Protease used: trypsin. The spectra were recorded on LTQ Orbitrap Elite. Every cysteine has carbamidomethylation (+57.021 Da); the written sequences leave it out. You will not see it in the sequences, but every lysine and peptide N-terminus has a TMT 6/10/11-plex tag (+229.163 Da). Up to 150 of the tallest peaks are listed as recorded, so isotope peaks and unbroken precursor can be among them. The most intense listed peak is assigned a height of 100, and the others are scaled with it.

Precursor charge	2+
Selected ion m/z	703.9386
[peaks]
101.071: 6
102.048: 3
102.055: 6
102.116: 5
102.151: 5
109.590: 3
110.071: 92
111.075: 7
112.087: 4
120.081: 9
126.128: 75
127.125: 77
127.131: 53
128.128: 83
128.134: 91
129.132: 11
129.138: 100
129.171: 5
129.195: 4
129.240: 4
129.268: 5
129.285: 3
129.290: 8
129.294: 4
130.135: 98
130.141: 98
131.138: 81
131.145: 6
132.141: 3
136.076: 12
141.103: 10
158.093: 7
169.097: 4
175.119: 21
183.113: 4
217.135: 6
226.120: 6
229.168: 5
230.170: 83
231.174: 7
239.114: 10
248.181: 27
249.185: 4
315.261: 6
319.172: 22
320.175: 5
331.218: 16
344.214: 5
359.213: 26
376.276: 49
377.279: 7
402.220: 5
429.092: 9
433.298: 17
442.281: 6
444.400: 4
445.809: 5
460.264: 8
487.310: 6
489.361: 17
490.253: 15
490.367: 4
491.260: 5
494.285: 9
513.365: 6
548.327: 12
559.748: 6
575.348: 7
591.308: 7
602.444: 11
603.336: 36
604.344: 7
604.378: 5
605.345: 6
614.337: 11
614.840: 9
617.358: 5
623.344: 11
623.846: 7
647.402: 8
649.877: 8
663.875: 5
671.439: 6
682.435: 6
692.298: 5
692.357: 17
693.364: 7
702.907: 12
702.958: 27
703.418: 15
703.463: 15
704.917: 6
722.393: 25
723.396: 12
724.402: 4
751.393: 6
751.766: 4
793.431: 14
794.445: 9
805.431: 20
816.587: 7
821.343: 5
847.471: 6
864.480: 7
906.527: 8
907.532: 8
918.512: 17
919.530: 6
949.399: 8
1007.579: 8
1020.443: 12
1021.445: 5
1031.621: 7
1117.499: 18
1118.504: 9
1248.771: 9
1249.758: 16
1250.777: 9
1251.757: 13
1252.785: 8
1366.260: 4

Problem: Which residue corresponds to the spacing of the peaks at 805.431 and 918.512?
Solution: Gap of 113.081 observed, consistent with residue mass 113.084 for leucine or isoleucine (L/I).

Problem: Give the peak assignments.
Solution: 102.055 immonium E; 126.128 reporter ion; 127.125 reporter ion; 127.131 reporter ion; 128.128 reporter ion; 128.134 reporter ion; 129.132 reporter ion; 129.138 reporter ion; 130.135 reporter ion; 130.141 reporter ion; 131.138 reporter ion; 131.145 reporter ion; 132.141 reporter ion M+1; 230.170 intact tag; 231.174 intact tag M+1; 331.218 a1+; 359.213 b1+; 376.276 y1+; 377.279 y1+ M+1; 460.264 b2+; 489.361 y2+; 490.367 y2+ M+1; 591.308 b3+; 602.444 y3+; 692.357 b4+; 693.364 b4+ M+1; 805.431 b5+; 816.587 y5+; 918.512 b6+; 1031.621 b7+

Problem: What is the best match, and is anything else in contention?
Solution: ETMTLILK (confidence 0.99)